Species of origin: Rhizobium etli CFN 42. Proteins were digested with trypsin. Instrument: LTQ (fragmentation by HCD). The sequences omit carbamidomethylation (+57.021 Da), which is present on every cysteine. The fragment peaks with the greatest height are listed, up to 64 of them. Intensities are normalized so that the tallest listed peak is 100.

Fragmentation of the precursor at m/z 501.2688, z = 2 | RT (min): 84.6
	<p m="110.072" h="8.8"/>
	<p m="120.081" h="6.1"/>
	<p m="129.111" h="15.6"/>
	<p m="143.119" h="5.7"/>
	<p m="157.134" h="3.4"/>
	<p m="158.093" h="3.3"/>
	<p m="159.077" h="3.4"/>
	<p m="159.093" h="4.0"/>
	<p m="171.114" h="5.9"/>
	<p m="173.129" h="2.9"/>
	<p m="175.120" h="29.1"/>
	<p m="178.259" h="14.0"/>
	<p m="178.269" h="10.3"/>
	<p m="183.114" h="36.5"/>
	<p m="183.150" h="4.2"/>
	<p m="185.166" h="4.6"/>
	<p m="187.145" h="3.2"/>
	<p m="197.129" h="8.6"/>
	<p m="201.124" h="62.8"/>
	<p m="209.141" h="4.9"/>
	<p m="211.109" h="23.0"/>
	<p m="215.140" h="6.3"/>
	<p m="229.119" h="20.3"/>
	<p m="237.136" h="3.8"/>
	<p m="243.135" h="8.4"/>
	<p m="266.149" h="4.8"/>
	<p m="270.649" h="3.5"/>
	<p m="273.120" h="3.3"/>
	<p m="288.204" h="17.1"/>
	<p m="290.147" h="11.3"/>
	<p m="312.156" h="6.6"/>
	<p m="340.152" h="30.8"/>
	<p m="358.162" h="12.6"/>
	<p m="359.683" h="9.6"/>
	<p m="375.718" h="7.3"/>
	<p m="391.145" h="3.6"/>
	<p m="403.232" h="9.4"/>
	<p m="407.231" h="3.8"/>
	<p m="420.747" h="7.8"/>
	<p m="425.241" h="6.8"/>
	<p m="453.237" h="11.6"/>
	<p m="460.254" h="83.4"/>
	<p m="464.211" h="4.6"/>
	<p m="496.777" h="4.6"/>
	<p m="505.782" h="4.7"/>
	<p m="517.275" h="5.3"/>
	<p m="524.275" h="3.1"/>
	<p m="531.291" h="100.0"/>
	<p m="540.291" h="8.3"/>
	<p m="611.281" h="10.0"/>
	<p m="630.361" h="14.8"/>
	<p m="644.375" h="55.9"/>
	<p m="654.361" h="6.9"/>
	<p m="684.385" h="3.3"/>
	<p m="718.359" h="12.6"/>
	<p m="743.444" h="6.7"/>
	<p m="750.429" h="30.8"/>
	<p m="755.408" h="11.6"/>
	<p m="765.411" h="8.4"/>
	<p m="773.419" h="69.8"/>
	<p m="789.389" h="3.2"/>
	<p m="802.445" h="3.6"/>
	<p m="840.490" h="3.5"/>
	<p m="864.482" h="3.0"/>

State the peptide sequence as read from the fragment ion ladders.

A neutral mass of 1000.523 Da follows from the precursor at m/z 501.2688 with charge 2+.

Reading the y ions from the C-terminus, with water plus a proton (19.018) as the start:
y1 175.120: +156.102 = R
y2 290.147: +115.027 = D
y3 403.232: +113.085 = L/I
y4 460.254: +57.022 = G
y5 531.291: +71.037 = A
y6 644.375: +113.084 = L/I
y7 773.419: +129.044 = E
Between the last y ion and the whole peptide (MH+): 228.11 = possibly D + L/I, or E + V, or M + P

The b-ion series, read from the N-terminus, with a start of 1.007 (one proton):
b2 229.119: +228.112 = possibly D + L/I, or E + V, or M + P
b3 358.162: +129.043 = E

So far the sequence reads [228.112 Da]ELAGLDR, with masses in place of the unread parts. L stands for leucine or isoleucine, which have the same mass.

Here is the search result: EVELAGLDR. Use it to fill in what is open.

- EV: calculated 228.111, observed 228.112
The whole peptide comes to 1000.519 Da, against 1000.523 measured.

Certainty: 0.99
Fragment annotation: 143.119 int. GL-CO, 158.093 y1-NH3, 171.114 int. GL, 175.120 y1, 201.124 a2, 211.109 b2-H2O, 215.140 int. EL-CO, 229.119 b2, 243.135 int. EL, 266.149 y5^2+, 273.120 y2-NH3, 290.147 y2, 340.152 b3-H2O, 358.162 b3, 403.232 y3, 453.237 b4-H2O, 460.254 y4, 524.275 b5-H2O, 531.291 y5, 644.375 y6, 755.408 y7-H2O, 773.419 y7